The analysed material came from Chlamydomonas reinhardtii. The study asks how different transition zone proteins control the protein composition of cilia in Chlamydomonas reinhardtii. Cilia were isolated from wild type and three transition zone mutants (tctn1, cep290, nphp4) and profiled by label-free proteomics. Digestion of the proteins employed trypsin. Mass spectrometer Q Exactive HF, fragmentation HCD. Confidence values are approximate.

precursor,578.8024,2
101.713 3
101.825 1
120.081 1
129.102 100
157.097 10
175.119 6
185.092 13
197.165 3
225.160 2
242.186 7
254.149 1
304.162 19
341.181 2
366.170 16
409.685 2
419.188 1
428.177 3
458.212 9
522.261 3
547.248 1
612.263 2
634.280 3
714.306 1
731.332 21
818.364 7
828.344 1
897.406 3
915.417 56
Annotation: 175.119 -> y1 +R; 304.162 -> y2 +E; 419.188 -> y3 +D; 547.248 -> y4 +Q; 634.280 -> y5 +S; 731.332 -> y6 +P; 366.170 -> y6++; 818.364 -> y7 +S; 409.685 -> y7++; 915.417 -> y8 +P; 458.212 -> y8++; 522.261 -> y9++ +K; 242.186 -> b2 +LK; 714.306 -> y6-NH3; 897.406 -> y8-H2O; 225.160 -> b2-NH3; 157.097 -> int. PS-CO; 185.092 -> int. PS; 428.177 -> int. PSQD; 612.263 -> int. PSPSQD
Interpretation: LKPSPSQDER
Confidence: firm
Mods: none | Calculated mass: 1155.5884 Da | Bonds covered: 9 of 9 | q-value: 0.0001 | Organism: Chlamydomonas reinhardtii